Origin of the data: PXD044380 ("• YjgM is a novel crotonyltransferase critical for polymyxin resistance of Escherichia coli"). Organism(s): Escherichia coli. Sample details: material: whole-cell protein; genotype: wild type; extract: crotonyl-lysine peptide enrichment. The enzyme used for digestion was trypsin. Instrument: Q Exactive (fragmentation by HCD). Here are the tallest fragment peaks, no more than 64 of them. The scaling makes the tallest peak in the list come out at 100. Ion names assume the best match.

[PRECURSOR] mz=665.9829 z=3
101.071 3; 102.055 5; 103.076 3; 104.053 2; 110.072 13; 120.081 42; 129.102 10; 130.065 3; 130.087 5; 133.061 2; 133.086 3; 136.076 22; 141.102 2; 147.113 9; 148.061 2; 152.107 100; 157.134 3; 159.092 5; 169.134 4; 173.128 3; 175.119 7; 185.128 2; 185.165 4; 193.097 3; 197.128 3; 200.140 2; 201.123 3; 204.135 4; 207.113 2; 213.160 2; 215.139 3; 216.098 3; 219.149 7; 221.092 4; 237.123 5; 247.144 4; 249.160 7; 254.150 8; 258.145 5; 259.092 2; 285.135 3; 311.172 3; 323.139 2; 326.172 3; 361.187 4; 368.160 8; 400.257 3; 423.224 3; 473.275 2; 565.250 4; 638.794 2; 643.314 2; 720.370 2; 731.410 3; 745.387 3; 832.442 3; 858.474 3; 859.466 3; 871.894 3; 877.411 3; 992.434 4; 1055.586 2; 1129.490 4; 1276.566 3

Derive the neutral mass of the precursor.
1994.927 Da; that is (m/z − 1.00728) times 3.

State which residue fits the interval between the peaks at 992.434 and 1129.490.
Spacing 137.056 -> histidine (H), residue mass 137.059.

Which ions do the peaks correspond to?
147.113: y1, 423.224: y3, 643.314: y5, 877.411: y7, 992.434: y8, 1129.490: y9, 565.250: y9²⁺, 1276.566: y10, 638.794: y10²⁺, 871.894: y14²⁺, 254.150: b2, 311.172: b3, 720.370: b6, 129.102: y1-H2O, 130.087: y1-NH3, 258.145: y2-H2O, 285.135: y4-NH3²⁺, 237.123: b2-NH3, 368.160: internal GYF, 102.055: imm E, 110.072: imm H, 120.081: imm F, 136.076: imm Y

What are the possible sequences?
GK(cr)GYFVFHDAYGYFEK
Assignment confidence: 99%

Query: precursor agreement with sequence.
+3.3 ppm, based on a calculated m/z of 665.9807.